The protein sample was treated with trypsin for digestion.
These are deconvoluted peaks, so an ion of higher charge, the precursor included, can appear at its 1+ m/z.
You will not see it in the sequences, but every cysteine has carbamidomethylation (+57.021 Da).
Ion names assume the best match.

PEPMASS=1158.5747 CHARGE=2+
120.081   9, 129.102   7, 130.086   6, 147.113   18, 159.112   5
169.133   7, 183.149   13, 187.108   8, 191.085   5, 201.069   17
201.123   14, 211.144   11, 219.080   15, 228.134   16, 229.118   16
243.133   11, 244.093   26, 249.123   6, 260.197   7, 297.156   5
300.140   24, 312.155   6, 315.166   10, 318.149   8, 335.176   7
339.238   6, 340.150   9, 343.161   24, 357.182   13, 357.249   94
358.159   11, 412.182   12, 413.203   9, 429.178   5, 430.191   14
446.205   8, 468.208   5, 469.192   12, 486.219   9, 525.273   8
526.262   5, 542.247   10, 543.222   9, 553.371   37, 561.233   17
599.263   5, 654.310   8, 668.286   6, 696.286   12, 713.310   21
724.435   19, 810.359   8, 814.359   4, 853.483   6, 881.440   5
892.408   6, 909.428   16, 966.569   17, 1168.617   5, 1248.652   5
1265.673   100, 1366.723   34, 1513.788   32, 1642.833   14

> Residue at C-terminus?
K, lysine.

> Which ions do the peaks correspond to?
  147.113 y1 +K
  260.197 y2 +L
  357.249 y3 +P
  553.371 y5 +PV
  724.435 y7 +GN
  853.483 y8 +E
  966.569 y9 +L
  1168.617 y11 +SD
  1265.673 y12 +P
  1366.723 y13 +T
  1513.788 y14 +F
  1642.833 y15 +E
  219.080 b2 +MS
  318.149 b3 +V
  446.205 b4 +Q
  561.233 b5 +D
  129.102 y1-H2O
  130.086 y1-NH3
  339.238 y3-H2O
  1248.652 y12-NH3
  201.069 b2-H2O
  300.140 b3-H2O
  429.178 b4-NH3
  543.222 b5-H2O
  191.085 a2
  159.112 int(SV-CO)
  183.149 int(PL-CO)
  187.108 int(SV)
  201.123 int(DL-CO)
  211.144 int(PL)
  228.134 int(VQ)
  229.118 int(DL)
  243.133 int(LE)
  244.093 int(QD)
  249.123 int(FT)
  297.156 int(SVQ-H2O)
  315.166 int(SVQ)
  340.150 int(DLE-H2O)
  343.161 int(VQD)
  358.159 int(DLE)
  413.203 int(PSDL)
  430.191 int(SVQD)
  486.219 int(QDLE)
  542.247 int(PSDLE)
  599.263 int(PSDLEG)
  120.081 imm F

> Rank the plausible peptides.
MSVQDLEFTPSDLEGNPVPLK
Match probability: 99%